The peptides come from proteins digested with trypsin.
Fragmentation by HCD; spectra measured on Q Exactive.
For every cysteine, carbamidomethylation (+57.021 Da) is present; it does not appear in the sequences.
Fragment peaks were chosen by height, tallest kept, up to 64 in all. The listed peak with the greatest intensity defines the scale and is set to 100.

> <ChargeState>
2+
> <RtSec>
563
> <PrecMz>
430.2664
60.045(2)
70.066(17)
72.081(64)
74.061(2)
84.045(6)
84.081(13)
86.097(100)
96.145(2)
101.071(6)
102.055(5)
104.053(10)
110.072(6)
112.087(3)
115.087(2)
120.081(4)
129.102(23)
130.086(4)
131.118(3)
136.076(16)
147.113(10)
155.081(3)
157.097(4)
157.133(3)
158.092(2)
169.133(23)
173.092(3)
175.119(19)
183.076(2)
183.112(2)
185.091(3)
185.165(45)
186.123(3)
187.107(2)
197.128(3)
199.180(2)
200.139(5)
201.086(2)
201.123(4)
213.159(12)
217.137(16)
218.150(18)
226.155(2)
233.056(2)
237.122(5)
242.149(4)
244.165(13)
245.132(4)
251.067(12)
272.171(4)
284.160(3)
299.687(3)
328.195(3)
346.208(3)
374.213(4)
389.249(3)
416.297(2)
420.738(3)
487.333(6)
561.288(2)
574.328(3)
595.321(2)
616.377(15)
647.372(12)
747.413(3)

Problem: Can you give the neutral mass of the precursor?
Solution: 858.518 Da, which is the difference m/z − 1.00728 multiplied by 2.

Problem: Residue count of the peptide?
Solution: It contains 8 residues.

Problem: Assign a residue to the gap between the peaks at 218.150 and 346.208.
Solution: The distance between the peaks is 128.058, which fits the residue mass of glutamine (Q), 128.059.

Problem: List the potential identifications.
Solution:
1. VISTLQAK, 0.85

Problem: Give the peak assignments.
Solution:
imm. L/I	86.097
imm. V	72.081
a2	185.165
y1-H2O	129.102
y2	218.150
imm. K-NH3	84.081
b2	213.159
y6	647.372
y1	147.113
imm. Q-NH3	84.045
imm. Q	101.071
y2-H2O	200.139
y1-NH3	130.086
internal LQ	242.149
y2-NH3	201.123
y3	346.208
y3-H2O	328.195
imm. S	60.045
imm. T	74.061

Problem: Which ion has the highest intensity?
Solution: That peak, m/z 86.097, is imm. L/I: the immonium ion of leucine or isoleucine.